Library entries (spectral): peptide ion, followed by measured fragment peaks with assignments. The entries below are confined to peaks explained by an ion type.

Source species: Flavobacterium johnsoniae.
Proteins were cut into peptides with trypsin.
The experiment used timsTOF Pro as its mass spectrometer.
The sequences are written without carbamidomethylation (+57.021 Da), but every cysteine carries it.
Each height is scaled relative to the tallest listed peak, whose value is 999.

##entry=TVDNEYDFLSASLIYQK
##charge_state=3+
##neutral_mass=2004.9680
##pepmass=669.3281
- (909.501 999) (y8)
- (751.436 383) (y6)
- (837.328 365) (b7)
- (984.412 320) (b8)
- (559.238 226) (b5)
- (822.470 189) (y7)
- (438.231 181) (y3)
- (551.317 178) (y4)
- (664.408 164) (y5)
- (722.293 116) (b6)
- (734.412 105) (y6-17)
- (1022.582 89) (y9)
- (1005.554 61) (y9-17)
- (891.478 47) (y8-18)
- (1169.637 41) (y10)
- (705.278 38) (b6-17)
- (502.799 37) (y9-18^2)
//
Probability correct: 0.99

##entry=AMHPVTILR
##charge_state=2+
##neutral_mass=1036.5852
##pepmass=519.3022
- (698.455 999) (y6)
- (835.505 397) (y7)
- (1037.587 289) (prec)
- (601.403 162) (y5)
- (340.142 121) (b3)
- (817.500 93) (y7-18)
- (322.132 71) (b3-18)
- (750.395 47) (b7)
- (502.339 43) (y4)
- (269.108 25) (int. MH)
- (288.202 17) (y2)
- (637.308 12) (b6)
- (298.174 11) (int. PVT)
- (384.265 10) (y3-17)
//
Probability correct: 0.99

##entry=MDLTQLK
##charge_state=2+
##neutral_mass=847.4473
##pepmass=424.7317
- (717.416 999) (y6)
- (489.305 328) (y4)
- (602.386 291) (y5)
- (699.400 118) (y6-18)
- (388.260 66) (y3)
- (584.376 59) (y5-18)
- (471.293 25) (y4-18)
- (458.226 20) (int. DLTQ)
- (260.195 20) (y2)
- (585.362 14) (y5-17)
//
Probability correct: 0.99

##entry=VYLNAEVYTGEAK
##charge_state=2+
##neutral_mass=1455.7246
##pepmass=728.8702
- (896.437 999) (y8)
- (1081.521 751) (y10)
- (767.391 568) (y7)
- (967.467 559) (y9)
- (668.326 329) (y6)
- (1194.599 314) (y11)
- (263.134 260) (b2)
- (505.264 195) (y5)
- (235.141 155) (a2)
- (1357.639 152) (y12)
- (720.357 134) (prec-17^2)
- (544.279 107) (b5-17)
- (1177.570 95) (y11-17)
- (1064.500 89) (y10-17)
- (1340.631 84) (y12-17)
- (588.804 78) (y11-18^2)
- (561.305 59) (b5)
- (1063.485 56) (y10-18)
- (749.369 48) (y7-18)
- (597.798 46) (y11^2)
- (878.410 45) (y8-18)
- (789.418 44) (b7)
- (690.337 41) (b6)
- (673.327 34) (b6-17)
- (541.265 29) (y10^2)
- (490.270 27) (b4)
//
Probability correct: 0.99